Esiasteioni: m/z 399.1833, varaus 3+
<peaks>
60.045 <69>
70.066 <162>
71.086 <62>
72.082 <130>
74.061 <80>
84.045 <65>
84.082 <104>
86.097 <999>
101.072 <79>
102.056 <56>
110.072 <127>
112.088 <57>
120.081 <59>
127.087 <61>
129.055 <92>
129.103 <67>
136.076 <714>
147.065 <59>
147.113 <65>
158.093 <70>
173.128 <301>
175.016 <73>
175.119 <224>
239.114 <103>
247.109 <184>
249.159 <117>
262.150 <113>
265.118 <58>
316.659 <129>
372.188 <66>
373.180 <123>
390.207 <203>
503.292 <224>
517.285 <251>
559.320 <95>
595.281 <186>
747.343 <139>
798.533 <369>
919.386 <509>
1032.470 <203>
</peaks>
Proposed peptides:
  YLGDDDGRER - 0.99
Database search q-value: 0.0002
Observed mass: 1194.528 Da
Peak assignments: 84.045: immonium E-18 | 86.097: immonium L/I | 102.056: immonium E | 112.088: immonium R-17 | 136.076: immonium Y | 158.093: y1-17 | 175.119: y1 | 249.159: a2 | 316.659: y5^2+ | 517.285: y4 | 747.343: y6 | 919.386: y8 | 1032.470: y9

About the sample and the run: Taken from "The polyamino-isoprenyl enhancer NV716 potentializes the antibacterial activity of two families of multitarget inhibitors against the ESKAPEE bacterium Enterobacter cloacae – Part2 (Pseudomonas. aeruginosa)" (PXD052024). The sample derives from Pseudomonas aeruginosa BWHPSA046. Enzymatic digestion was performed using trypsin. Data acquired on Q Exactive Plus. The software merged each recognised isotope cluster into one peak at charge 1.